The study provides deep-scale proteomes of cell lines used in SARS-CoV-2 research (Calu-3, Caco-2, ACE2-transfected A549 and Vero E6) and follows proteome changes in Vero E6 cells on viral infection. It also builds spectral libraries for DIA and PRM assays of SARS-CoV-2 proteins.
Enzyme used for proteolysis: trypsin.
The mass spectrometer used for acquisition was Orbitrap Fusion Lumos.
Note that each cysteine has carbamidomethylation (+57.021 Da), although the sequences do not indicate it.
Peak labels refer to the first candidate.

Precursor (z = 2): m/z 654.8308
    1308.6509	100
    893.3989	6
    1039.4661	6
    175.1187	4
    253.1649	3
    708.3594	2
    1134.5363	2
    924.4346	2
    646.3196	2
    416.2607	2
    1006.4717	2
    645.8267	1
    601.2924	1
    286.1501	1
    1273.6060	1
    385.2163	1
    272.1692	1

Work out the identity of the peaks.
y1 +R at 175.1187; y3 +IQ at 416.2607; y5 +YE at 708.3594; y7 +SE at 924.4346; y8 +D at 1039.4661; b3 +IRD at 385.2163; b5 +SE at 601.2924; b7 +YE at 893.3989; b8 +I at 1006.4717; b9 +Q at 1134.5363; y2-NH3 at 286.1501; b2-NH3 at 253.1649; p-H2O²⁺ at 645.8267; p-NH3²⁺ at 646.3196; p at 1308.6509

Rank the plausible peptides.
IRDSEYEIQR
Certainty: almost certain

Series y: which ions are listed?
y1, y3, y5, y7 and y8.

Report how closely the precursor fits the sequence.
Taking 654.8308 as the calculated m/z, the error equals +0.1 ppm.

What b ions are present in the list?
b3, b5, b7, b8 and b9.

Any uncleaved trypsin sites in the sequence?
1: after R2.